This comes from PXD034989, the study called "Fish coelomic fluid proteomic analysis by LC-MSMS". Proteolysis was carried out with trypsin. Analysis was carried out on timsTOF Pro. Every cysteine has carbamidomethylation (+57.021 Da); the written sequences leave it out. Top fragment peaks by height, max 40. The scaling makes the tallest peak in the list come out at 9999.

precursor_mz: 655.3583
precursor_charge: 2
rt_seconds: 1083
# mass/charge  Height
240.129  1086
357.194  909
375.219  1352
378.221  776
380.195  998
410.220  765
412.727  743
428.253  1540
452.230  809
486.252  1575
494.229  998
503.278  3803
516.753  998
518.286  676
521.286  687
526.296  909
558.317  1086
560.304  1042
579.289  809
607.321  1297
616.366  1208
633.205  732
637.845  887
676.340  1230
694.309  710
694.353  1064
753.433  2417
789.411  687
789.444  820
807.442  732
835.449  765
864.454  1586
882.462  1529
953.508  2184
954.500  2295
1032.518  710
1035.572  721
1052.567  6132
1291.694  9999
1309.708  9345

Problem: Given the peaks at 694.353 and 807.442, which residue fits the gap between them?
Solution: The two peaks differ by 113.089; this matches leucine or isoleucine (L/I), residue mass 113.084.

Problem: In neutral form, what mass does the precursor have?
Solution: 1308.702 Da = 2 × (m/z − 1.00728).

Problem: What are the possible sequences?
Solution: EKVAEHLQDLK
How sure: 99%

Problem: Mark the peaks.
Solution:
375.219: y3
503.278: y4
616.366: y5
753.433: y6
882.462: y7
953.508: y8
1052.567: y9
428.253: b4
694.353: b6
807.442: b7
486.252: y4-NH3
864.454: y7-H2O
518.286: y9-NH3 2+
676.340: b6-H2O
789.411: b7-H2O
1032.518: b9-H2O
516.753: b9-H2O 2+
1309.708: prec
380.195: int. EHL

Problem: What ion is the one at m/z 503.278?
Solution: m/z 503.278 is labelled y4, which refers to the last 4 residues (QDLK), charge 1+.

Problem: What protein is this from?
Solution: Apolipoprotein A-Ib (LOC109093190, A0A8C1JCT3, Cyprinus carpio), residues 200 to 210 (shared; other genes: 9).